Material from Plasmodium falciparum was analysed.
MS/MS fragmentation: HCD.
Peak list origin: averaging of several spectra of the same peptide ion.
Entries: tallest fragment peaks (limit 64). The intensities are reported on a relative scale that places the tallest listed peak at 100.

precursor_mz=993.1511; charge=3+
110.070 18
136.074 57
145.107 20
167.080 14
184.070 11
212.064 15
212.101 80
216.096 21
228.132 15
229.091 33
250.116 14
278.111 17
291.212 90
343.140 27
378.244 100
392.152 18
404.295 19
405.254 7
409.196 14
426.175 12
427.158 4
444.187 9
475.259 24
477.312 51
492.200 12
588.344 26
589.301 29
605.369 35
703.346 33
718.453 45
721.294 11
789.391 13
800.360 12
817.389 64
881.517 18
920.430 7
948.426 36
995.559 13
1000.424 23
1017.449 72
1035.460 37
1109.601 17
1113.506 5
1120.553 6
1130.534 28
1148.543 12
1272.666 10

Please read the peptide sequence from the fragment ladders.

Precursor m/z = 993.1511, charge = 3+, neutral mass = 2976.431 Da.

From the C-terminus, the y series, with water plus one proton (19.018) as its origin:
y1 291.212: +272.194 = K(+144.10)
y2 378.244: +87.032 = S
y3 477.312: +99.068 = V
y4 605.369: +128.057 = Q
y5 718.453: +113.084 = L/I
y6 881.517: +163.064 = Y
y7 995.559: +114.042 = N
y8 1109.601: +114.042 = N
y9 1272.666: +163.065 = Y
What remains between the final y ion and the whole peptide (MH+)? 1704.77 = residues not identified by this step

For the b series, read from the N-terminus and start from a proton (1.007):
b 475.259: +474.252 = residues not identified by this step
b 589.301: +114.042 = N
b 703.346: +114.045 = N
b 817.389: +114.043 = N
b 948.426: +131.037 = M
b 1035.460: +87.034 = S
b 1148.543: +113.083 = L/I

Between the cleavages of b 1148.543 and y 1272.666, by the precursor mass: 557.24 = residues not identified by this step

Partial sequence: [474.252]NNNMSL[557.24]YNNYLQVSK[iTRAQ4plex]. Each L may be isoleucine.

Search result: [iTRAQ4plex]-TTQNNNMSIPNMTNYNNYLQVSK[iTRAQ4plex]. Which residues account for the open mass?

- [iTRAQ4plex]-TTQ: calculated 474.256, observed 474.252
- PNMTN: calculated 557.227, observed 557.24
The whole peptide comes to 2976.431 Da, against 2976.431 measured.

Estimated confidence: 99%
Assignments: y1 at 291.212 | y2 at 378.244 | y3 at 477.312 | y4 at 605.369 | y5 at 718.453 | y6 at 881.517 | y7 at 995.559 | y8 at 1109.601 | y9 at 1272.666 | b3 at 475.259 | b4 at 589.301 | b5 at 703.346 | b6 at 817.389 | b7 at 948.426 | b8 at 1035.460 | b9 at 1148.543 | y4-17 at 588.344 | b6-17 at 800.360 | b8-18 at 1017.449 | b9-18 at 1130.534 | a6 at 789.391 | a7 at 920.430 | a9 at 1120.553 | internal-PN at 212.101 | internal-TN at 216.096 | internal-QV at 228.132 | internal-NN at 229.091 | internal-NY-28 at 250.116 | internal-NY at 278.111 | internal-NNN at 343.140 | internal-NYN at 392.152 | internal-PNMT at 444.187 | internal-PNMTNY at 721.294 | Imm-Y at 136.074 | intact tag at 145.107